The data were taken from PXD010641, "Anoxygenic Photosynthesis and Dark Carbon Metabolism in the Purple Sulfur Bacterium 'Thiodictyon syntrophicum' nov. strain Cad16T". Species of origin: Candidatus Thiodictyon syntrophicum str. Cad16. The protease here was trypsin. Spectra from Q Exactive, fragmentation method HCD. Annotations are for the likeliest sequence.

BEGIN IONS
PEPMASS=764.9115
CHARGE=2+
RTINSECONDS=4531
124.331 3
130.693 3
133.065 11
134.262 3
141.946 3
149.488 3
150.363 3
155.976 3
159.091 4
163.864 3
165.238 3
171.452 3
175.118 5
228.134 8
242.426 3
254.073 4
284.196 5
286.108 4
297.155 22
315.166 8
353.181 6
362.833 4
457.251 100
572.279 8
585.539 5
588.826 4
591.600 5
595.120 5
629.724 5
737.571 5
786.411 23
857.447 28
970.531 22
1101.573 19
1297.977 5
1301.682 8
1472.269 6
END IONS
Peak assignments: {"y4": 457.25, "y8": 857.45, "y7": 786.41, "y9": 970.53, "b3-H2O": 297.16, "y10": 1101.57, "b3": 315.17, "b2": 228.13, "y5": 572.28, "y12": 1301.68, "y1": 175.12}
Rank 1: LNSLMLATLDPQGR (0.99)
Modifications: none
Monoisotopic mass: 1527.8079 Da
Share of listed intensity explained: 70%
Cleavages seen: 9 of 13
Source protein: Chaperone protein HtpG (htpG, A0A2K8U5H4)
Residues: 636-649
Protein's organism: Candidatus Thiodictyon
Neutral mass: 1527.808 Da
Stretches of unproven order: L1-N2, T8-L9, P11-G13